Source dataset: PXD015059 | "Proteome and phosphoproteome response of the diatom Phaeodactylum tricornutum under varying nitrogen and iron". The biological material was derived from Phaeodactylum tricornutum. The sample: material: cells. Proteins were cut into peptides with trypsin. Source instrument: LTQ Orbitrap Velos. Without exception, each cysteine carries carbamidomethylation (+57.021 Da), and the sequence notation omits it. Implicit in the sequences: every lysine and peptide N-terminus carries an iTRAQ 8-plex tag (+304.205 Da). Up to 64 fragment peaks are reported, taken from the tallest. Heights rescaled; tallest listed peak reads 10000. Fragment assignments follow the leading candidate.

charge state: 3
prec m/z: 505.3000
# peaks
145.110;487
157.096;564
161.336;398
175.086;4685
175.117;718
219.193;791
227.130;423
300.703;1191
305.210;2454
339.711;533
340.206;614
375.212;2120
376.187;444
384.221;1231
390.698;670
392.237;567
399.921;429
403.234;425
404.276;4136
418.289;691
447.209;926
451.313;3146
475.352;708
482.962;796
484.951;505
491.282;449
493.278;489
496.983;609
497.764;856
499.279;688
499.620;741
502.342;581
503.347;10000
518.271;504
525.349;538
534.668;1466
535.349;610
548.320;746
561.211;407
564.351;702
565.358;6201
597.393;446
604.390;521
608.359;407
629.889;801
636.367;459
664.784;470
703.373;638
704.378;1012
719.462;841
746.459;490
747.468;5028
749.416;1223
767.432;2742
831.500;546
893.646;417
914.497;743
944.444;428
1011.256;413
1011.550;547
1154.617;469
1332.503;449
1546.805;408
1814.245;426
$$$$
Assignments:
- whole tag, 305.210
- y3^2, 384.221
- b1, 404.276
- y1, 451.313
- a2, 475.352
- y5-17^2, 497.764
- precursor-17^3, 499.620
- b2, 503.347
- y2, 565.358
- b4, 747.468
- y3-18, 749.416
- y3, 767.432
- y4, 914.497
- y5, 1011.550
Assignment: VVPFW(+15.99)NK, strong
Monoisotopic mass: 1512.8914 Da; Matched intensity: 53%; Bond coverage: 6 of 6; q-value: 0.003; Neutral mass: 1512.878 Da; Order not fixed by the main ion series: none